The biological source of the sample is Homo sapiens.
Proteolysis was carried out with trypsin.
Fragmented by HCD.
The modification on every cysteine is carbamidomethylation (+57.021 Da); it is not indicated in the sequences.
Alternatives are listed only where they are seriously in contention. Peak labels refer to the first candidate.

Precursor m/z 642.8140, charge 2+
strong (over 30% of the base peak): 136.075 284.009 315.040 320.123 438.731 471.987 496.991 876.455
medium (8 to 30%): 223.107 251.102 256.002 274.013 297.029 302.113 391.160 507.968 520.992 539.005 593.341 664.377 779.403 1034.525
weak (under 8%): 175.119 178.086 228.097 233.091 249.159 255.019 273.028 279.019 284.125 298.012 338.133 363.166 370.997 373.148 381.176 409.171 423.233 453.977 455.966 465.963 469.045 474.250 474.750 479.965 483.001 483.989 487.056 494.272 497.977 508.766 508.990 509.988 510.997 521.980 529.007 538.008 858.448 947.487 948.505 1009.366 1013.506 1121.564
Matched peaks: 136.075: immonium Y, 175.119: y1, 223.107: a2, 233.091: b2-H2O, 251.102: b2, 284.125: int(APN[+0.9840]), 320.123: b3-H2O, 338.133: b3, 381.176: a4, 391.160: b4-H2O, 409.171: b4, 423.233: y3, 438.731: y8++, 474.250: y9++, 474.750: y9++ isotope, 494.272: y4, 508.766: y10-H2O++, 593.341: y5, 664.377: y6, 779.403: y7, 858.448: y8-H2O, 876.455: y8, 947.487: y9, 1034.525: y10, 1121.564: y11
Leading candidate: YSSAPN[+0.9840]AVAFTR
How sure: 99%
Modifications: deamidation on N6; Chemical formula: C57H85N15O19; Theoretical neutral mass: 1283.6146 Da; Explained intensity: 49%; Bonds covered: 10 of 11; Organism: Homo sapiens; Observed mass: 1283.613 Da; Residues the ladder does not order: F10-T11